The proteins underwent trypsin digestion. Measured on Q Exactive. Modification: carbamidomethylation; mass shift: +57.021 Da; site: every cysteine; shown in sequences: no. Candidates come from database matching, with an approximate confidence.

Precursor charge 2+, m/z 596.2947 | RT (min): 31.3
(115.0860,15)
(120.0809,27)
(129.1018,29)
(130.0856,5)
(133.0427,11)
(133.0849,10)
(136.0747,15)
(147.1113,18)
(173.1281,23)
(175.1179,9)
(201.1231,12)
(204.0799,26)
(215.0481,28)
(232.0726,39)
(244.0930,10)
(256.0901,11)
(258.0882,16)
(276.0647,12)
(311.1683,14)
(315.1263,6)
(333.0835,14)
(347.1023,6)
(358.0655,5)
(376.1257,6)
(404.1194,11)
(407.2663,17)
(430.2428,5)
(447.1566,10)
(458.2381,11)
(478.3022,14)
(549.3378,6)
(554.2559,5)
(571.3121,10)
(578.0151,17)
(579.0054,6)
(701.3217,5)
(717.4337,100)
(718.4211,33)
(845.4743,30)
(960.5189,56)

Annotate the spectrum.
147.1113 = y1 | 407.2663 = y3 | 478.3022 = y4 | 549.3378 = y5 | 717.4337 = y7 | 845.4743 = y9 | 960.5189 = y10 | 232.0726 = b2 | 347.1023 = b3 | 404.1194 = b4 | 129.1018 = y1-18 | 130.0856 = y1-17 | 204.0799 = a2 | 376.1257 = a4 | 244.0930 = int(DGA) | 276.0647 = int(CD) | 311.1683 = int(APAA) | 333.0835 = int(CDG) | 458.2381 = int(PAAAF) | 120.0809 = imm F | 133.0427 = imm C(cam)

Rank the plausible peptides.
ACDGAPAAAFLK (near certain)

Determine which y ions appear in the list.
y1, y3, y4, y5, y7, y9 and y10.

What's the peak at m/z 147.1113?
m/z 147.1113 is identified as y1, representing the last residue (K), charge 1+.